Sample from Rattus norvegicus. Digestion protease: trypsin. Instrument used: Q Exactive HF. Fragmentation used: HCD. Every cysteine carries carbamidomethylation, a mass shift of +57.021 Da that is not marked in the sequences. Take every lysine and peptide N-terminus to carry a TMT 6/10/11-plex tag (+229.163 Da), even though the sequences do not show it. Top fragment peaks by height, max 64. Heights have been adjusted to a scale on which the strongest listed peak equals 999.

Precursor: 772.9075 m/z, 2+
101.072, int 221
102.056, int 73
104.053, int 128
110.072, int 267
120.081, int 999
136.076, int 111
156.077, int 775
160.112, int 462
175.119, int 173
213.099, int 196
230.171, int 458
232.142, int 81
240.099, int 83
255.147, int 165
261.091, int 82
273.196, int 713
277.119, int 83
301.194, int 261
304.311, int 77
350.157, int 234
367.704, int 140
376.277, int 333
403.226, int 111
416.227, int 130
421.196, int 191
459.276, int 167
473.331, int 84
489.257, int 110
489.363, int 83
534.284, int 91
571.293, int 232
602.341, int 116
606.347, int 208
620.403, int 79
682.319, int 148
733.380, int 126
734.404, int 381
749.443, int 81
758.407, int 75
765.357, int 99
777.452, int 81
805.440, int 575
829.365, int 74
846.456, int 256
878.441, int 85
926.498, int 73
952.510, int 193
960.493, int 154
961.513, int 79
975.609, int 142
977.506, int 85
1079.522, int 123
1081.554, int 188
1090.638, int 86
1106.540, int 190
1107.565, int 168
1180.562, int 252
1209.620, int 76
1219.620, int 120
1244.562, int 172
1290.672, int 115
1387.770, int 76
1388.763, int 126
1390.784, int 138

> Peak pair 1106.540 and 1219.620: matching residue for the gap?
Gap 113.080: leucine or isoleucine (L/I), residue mass 113.084.

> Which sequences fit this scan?
1. AVSDMIMELAVH (99%)

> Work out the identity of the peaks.
m/z 102.056: Imm-E
m/z 104.053: Imm-M
m/z 110.072: Imm-H
m/z 156.077: y1
m/z 230.171: cleaved tag
m/z 255.147: y2
m/z 602.341: b4
m/z 733.380: b5
m/z 846.456: b6
m/z 977.506: b7
m/z 1106.540: b8
m/z 1219.620: b9
m/z 1290.672: b10

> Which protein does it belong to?
Structural maintenance of chromosomes protein 3 (Smc3, P97690), residues 1156 to 1167.